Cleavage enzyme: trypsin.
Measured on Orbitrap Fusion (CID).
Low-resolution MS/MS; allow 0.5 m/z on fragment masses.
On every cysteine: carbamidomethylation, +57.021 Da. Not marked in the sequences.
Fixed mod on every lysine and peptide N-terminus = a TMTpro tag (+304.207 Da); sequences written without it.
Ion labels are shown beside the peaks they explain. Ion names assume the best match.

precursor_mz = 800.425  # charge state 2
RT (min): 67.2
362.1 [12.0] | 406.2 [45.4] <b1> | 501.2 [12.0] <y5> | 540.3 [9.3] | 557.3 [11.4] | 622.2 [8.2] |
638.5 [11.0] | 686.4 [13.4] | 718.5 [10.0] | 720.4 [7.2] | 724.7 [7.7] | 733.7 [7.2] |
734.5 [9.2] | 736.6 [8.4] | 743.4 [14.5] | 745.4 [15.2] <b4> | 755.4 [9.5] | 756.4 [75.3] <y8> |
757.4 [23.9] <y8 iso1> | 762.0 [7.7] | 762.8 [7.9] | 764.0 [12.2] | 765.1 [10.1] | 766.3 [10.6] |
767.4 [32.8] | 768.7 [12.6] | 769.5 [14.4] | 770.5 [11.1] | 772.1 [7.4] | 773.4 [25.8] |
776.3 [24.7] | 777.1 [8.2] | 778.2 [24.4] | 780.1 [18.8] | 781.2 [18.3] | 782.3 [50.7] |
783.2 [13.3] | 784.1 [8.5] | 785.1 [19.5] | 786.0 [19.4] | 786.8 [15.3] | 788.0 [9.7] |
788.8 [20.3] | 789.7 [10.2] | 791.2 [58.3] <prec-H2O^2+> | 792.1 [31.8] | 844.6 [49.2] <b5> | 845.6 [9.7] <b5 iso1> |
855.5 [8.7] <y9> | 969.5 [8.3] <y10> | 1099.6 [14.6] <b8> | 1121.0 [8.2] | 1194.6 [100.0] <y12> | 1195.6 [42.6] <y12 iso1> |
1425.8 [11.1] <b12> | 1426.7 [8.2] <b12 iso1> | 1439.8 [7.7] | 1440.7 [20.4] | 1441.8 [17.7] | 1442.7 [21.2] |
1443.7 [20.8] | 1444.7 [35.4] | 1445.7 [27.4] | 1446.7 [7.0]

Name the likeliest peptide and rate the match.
{"TPQNVPASPGGDR": "confident, 99%"}

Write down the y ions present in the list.
y5, y8, y9, y10 and y12.